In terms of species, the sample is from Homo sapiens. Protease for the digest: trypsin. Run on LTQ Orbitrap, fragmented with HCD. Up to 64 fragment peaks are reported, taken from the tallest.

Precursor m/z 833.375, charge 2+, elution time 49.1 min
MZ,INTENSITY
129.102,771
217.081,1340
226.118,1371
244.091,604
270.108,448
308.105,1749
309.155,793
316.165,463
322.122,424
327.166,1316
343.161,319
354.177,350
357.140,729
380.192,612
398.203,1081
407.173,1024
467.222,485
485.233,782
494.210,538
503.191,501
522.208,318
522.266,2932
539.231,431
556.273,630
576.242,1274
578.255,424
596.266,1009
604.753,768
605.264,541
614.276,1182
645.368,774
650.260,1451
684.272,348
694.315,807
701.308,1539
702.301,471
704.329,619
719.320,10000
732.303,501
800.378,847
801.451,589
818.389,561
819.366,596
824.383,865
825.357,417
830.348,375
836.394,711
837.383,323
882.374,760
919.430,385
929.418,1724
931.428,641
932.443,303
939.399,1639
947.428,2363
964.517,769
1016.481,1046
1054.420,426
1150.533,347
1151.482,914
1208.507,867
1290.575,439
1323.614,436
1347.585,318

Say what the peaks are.
y3 +SES = 322.122, y5 +TA = 494.210, y7 +PQ = 719.320, y8 +V = 818.389, y9 +T = 919.430, y10 +P = 1016.481, b2 +FC(cam) = 308.105, b3 +V = 407.173, b4 +D = 522.208, b5 +Q = 650.260, b8 +PTV = 947.428, y2-H2O = 217.081, y7-H2O = 701.308, y7-NH3 = 702.301, y8-H2O = 800.378, b7-H2O = 830.348, b8-H2O = 929.418, internal QP = 226.118, internal QPT-H2O = 309.155, internal QPT = 327.166, internal PQTA = 398.203, internal PQTAS = 485.233, internal C(cam)VDQ = 503.191, internal PQTASE = 614.276

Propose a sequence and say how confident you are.
FC(cam)VDQPTVPQTASES [firm, 99%]
Probably mixed in: QDVDDEYGVSQALAR (2+, m/z 833.39): b2 = 244.091, b3 = 343.161, y6 = 645.368, y9 = 964.517, y12 = 1323.614